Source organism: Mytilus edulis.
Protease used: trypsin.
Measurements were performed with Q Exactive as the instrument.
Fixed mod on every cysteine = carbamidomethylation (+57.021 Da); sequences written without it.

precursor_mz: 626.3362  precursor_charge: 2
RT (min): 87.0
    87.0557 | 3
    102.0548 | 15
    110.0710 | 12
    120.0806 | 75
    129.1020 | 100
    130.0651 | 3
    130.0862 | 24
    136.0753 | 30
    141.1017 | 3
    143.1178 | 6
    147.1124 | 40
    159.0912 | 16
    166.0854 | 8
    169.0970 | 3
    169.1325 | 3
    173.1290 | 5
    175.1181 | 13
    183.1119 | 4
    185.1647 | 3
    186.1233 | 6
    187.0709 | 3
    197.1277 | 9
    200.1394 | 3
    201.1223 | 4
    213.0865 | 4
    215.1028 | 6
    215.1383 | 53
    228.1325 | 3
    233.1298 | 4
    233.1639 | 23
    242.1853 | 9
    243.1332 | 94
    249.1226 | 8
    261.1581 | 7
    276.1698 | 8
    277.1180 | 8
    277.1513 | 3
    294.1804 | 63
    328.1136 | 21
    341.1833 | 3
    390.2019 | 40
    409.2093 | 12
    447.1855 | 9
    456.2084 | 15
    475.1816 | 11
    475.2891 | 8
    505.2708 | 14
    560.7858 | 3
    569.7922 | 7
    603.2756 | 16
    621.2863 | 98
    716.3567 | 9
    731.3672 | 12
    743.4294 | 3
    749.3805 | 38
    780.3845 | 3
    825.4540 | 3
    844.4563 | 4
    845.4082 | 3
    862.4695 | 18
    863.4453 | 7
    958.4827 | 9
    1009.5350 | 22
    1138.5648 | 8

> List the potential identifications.
LEFIKPDDFK, 0.99

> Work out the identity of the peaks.
* 129.1020 = y1-H2O
* 621.2863 = y5
* 243.1332 = b2
* 120.0806 = immonium F
* 294.1804 = y2
* 215.1383 = a2
* 390.2019 = b3
* 147.1124 = y1
* 749.3805 = y6
* 130.0862 = y1-NH3
* 233.1639 = int. FI-CO
* 1009.5350 = y8
* 328.1136 = int. PDD
* 862.4695 = y7
* 603.2756 = y5-H2O
* 102.0548 = immonium E
* 456.2084 = int. KPDD
* 505.2708 = y8 2+
* 409.2093 = y3
* 731.3672 = y6-H2O
* 475.1816 = int. PDDF
* 958.4827 = b8
* 242.1853 = int. IK
* 276.1698 = y2-H2O
* 1138.5648 = y9
* 277.1180 = int. EF
* 249.1226 = int. EF-CO
* 261.1581 = int. FI
* 569.7922 = y9 2+
* 213.0865 = int. PD
* 844.4563 = y7-H2O
* 341.1833 = int. KPD
* 560.7858 = y9-H2O 2+
* 277.1513 = y2-NH3
* 825.4540 = b7-H2O

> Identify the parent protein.
2-oxoisovalerate dehydrogenase subunit alpha (MEDL_18244, A0A8S3R720), residues 48 to 57; the same sequence is also encoded elsewhere (other genes: 1).

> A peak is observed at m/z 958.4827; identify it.
m/z 958.4827, ion b8, the first 8 residues (LEFIKPDD), charge 1+.

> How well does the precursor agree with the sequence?
The calculated m/z equals 626.3346; accordingly, the error equals +2.5 ppm.